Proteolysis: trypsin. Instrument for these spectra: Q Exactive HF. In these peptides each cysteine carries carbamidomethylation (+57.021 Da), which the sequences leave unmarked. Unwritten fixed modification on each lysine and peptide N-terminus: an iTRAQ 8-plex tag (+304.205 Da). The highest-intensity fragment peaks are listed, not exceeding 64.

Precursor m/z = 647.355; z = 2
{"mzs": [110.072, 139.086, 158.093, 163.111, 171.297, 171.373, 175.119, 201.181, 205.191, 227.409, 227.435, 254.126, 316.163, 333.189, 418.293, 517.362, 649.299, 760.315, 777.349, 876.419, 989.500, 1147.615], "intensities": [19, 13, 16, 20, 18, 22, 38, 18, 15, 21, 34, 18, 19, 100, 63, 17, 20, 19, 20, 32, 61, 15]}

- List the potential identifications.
    LVQSNDGTR (prob. 0.98)

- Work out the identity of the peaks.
  y1-17 (158.093); y1 (175.119); y3-17 (316.163); y3 (333.189); b1 (418.293); b2 (517.362); y6 (649.299); y7-17 (760.315); y7 (777.349); y8 (876.419)